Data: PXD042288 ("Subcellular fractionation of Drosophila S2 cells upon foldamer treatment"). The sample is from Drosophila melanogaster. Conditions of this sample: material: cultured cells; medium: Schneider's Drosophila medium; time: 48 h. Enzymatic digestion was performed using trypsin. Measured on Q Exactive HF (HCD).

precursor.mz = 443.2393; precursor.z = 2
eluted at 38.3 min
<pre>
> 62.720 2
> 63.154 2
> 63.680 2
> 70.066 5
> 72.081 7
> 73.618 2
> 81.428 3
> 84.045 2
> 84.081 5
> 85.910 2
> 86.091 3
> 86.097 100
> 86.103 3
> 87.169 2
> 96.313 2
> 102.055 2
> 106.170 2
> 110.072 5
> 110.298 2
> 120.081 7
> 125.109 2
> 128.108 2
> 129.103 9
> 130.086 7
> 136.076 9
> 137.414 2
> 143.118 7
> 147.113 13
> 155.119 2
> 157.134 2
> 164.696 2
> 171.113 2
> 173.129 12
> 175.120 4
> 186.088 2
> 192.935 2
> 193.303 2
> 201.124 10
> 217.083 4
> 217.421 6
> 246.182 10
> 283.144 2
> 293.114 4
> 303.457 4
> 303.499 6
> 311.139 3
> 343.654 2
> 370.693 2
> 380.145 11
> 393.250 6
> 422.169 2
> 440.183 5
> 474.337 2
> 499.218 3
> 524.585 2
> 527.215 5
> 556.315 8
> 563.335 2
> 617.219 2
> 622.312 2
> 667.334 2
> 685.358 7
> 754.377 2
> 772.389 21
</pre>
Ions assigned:
  147.113 y1
  246.182 y2
  393.250 y3
  556.315 y4
  685.358 y5
  772.389 y6
  201.124 b2
  129.103 y1-18
  130.086 y1-17
  754.377 y6-18
  173.129 a2
  217.083 internal-SE
  283.144 internal-YF-28
  293.114 internal-EY
  311.139 internal-YF
  380.145 internal-SEY
  422.169 internal-EYF-18
  440.183 internal-EYF
  527.215 internal-SEYF
  72.081 imm V
  84.045 imm E-18
  84.081 imm K-17
  86.097 imm L/I
  102.055 imm E
  120.081 imm F
  136.076 imm Y
Peptide: LSEYFVK (0.99)
Modified residues: none | Chemical formula: C43H64N8O12 | Theoretical neutral mass: 884.4644 Da | Precursor error: -0.4 ppm | Bond coverage: 6 of 6 | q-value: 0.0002 | Measured neutral mass: 884.464 Da